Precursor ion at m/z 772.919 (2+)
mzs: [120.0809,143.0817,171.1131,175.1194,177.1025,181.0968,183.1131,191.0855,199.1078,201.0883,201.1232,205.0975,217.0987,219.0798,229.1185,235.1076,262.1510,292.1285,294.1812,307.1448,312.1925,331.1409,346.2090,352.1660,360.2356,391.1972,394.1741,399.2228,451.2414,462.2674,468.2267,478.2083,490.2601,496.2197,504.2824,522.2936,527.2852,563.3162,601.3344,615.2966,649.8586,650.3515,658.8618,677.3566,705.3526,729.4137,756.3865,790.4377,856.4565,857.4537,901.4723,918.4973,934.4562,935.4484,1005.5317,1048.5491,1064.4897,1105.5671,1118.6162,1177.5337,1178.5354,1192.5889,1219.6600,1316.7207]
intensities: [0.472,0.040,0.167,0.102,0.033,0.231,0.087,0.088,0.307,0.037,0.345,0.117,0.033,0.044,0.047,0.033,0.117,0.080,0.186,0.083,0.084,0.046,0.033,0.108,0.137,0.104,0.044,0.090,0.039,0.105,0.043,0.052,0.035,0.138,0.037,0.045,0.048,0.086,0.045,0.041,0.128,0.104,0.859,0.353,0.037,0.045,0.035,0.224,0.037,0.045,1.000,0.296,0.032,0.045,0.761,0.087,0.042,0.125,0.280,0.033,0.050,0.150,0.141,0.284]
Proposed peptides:
  EVPTLSQLNTTVSR (confidence 0.99)
Mods: none
Calculated monoisotopic mass: 1543.8206 Da
Bond coverage: 11 of 13
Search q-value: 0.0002
Source protein: BEM1-interacting protein 2 (BOI2, P39969)
Neutral mass: 1543.823 Da
Assignments: 175.1194 y1; 262.1510 y2; 462.2674 y4; 563.3162 y5; 677.3566 y6; 790.4377 y7; 918.4973 y8; 1005.5317 y9; 1118.6162 y10; 1219.6600 y11; 1316.7207 y12; 658.8618 y12 2+; 229.1185 b2; 901.4723 y8-NH3; 451.2414 y8-NH3 2+; 601.3344 y11-H2O 2+; 649.8586 y12-H2O 2+; 650.3515 y12-NH3 2+; 522.2936 b5-H2O; 201.1232 a2; 171.1131 int(PT-CO); 181.0968 int(PT-H2O); 199.1078 int(PT); 294.1812 int(PTL-H2O); 312.1925 int(PTL); 399.2228 int(PTLS); 527.2852 int(PTLSQ)

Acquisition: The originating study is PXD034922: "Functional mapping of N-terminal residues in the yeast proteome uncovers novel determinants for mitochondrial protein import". Sample: Saccharomyces cerevisiae. Sample conditions: strain: BY4741; material: cells; genotype: MAK3-protein A tagged; treatment: bait Mak3p (NatC); extract: IgG affinity purification of translating ribosomes (sel-TRAP). Cleavage enzyme: trypsin. Spectra from Q Exactive, fragmentation method HCD.